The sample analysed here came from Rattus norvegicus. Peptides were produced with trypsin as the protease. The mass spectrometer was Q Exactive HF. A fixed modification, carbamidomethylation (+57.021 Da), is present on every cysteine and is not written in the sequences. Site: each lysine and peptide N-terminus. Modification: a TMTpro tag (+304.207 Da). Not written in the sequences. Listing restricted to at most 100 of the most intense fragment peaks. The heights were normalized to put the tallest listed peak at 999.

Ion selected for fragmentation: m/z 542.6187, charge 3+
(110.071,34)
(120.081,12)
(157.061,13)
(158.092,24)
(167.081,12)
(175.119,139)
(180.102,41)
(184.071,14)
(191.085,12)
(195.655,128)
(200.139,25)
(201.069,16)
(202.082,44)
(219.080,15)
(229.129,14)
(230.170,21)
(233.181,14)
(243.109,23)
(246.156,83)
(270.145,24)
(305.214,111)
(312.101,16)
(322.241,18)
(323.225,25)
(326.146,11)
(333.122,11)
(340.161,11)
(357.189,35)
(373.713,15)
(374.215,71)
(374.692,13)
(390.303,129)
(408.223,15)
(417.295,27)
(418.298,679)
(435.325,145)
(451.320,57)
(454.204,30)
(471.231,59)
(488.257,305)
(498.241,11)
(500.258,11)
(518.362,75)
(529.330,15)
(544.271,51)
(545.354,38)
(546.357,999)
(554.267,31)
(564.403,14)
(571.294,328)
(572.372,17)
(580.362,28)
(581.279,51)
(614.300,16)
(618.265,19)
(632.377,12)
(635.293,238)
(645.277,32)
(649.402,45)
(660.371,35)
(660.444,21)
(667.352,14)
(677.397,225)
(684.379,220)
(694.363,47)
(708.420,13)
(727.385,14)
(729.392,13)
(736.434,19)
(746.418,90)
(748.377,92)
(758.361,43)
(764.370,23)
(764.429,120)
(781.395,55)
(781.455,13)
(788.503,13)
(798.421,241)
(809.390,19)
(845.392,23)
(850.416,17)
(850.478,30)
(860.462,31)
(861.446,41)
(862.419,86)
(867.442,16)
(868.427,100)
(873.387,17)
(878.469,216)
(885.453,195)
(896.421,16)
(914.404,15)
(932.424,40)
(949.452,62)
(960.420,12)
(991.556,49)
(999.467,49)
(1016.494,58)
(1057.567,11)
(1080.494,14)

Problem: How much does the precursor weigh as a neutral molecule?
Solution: By the relation M = (m/z − 1.00728) × 3, M is 1624.834 Da.

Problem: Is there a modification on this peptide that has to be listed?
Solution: Yes, record oxidation on M7.

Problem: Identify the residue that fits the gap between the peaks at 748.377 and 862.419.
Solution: Between the peaks lies a gap of 114.042, matching asparagine (N), for which the residue mass is 114.043.

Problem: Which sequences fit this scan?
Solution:
1) IQMSNLM[+15.9949]NQAR (confidence 0.99)

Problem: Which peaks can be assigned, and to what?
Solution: [(175.12, "y1"), (246.16, "y2"), (374.22, "y3"), (488.26, "y4"), (635.29, "y5"), (748.38, "y6"), (374.69, "y6^2"), (862.42, "y7"), (949.45, "y8"), (1080.49, "y9"), (418.30, "b1"), (546.36, "b2"), (677.40, "b3"), (764.43, "b4"), (878.47, "b5"), (991.56, "b6"), (158.09, "y1-17"), (229.13, "y2-17"), (357.19, "y3-17"), (471.23, "y4-17"), (571.29, "y5-64"), (618.27, "y5-17"), (684.38, "y6-64"), (798.42, "y7-64"), (845.39, "y7-17"), (885.45, "y8-64"), (932.42, "y8-17"), (1016.49, "y9-64"), (529.33, "b2-17"), (660.37, "b3-17"), (746.42, "b4-18"), (860.46, "b5-18"), (861.45, "b5-17"), (390.30, "a1"), (518.36, "a2"), (649.40, "a3"), (736.43, "a4"), (850.48, "a5"), (184.07, "SN-18 internal"), (191.09, "MS-28 internal"), (201.07, "MS-18 internal"), (202.08, "SN internal"), (219.08, "MS internal"), (243.11, "NQ internal"), (333.12, "MSN internal"), (305.21, "intact tag")]

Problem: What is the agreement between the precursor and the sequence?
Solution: Compared with the calculated m/z (542.6189), the error amounts to -0.4 ppm.

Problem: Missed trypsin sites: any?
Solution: None were missed.

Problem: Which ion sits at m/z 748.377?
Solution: The signal at m/z 748.377 is annotated y6: the last 6 residues (LMNQAR), charge 1+.